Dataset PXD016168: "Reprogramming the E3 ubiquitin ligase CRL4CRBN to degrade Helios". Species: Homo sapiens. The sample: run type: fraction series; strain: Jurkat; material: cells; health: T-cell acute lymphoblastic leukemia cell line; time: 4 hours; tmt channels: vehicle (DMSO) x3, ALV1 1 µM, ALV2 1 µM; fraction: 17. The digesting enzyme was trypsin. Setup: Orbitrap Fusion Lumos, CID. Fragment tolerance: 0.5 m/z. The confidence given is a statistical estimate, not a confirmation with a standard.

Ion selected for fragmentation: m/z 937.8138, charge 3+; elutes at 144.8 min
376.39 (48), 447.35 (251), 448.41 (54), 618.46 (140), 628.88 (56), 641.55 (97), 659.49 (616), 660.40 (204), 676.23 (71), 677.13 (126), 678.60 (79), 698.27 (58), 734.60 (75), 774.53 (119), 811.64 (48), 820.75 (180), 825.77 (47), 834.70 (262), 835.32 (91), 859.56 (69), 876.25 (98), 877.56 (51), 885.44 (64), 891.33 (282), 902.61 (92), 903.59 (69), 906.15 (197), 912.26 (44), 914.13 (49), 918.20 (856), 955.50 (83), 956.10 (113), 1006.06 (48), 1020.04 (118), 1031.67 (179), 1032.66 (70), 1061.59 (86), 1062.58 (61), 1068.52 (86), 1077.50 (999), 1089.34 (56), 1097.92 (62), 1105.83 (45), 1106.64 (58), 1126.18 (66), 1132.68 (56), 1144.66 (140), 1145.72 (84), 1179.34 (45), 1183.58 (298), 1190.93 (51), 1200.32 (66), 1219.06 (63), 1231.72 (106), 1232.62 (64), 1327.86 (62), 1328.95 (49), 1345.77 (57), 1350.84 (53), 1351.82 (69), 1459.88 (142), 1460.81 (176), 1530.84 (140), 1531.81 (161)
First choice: [TMT6plex]-IC[Carbamidomethyl]DQISDAVLDAHLQ[Deamidated]QDPDAK[TMT6plex]
Conf.: 90%
Also possible: [TMT6plex]-IC[Carbamidomethyl]DQISDAVLDAHLQQ[Deamidated]DPDAK[TMT6plex] - 10%
Too few site-determining ions to place the modification firmly.
Precursor error: +1.2 ppm
Share of listed intensity explained: 60%
Bond coverage: 15 of 20
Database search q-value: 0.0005
Protein match: S-adenosylmethionine synthase isoform type-2 (MAT2A, P31153)
Peak annotations, taking the likeliest candidate:
mz,ion
376.39,y1+
447.35,y2+
659.49,y4+
774.53,y5+
902.61,y6+
1031.67,y7+
1144.66,y8+
677.13,y10++
734.60,y11++
876.25,y14++
1097.92,y18++
618.46,b3+
859.56,b5+
1061.59,b7+
1132.68,b8+
1231.72,b9+
1459.88,b11+
1530.84,b12+
834.70,b13++
891.33,b14++
955.50,b15++
1077.50,b17++
1327.86,b10-NH3+
641.55,y9++ or y4-H2O+
448.41,y2+ isotope
660.40,y4+ isotope
1032.66,y7+ isotope
1062.58,b7+ isotope
1145.72,y8+ isotope
1232.62,b9+ isotope
1328.95,b10-NH3+ isotope
1531.81,b12+ isotope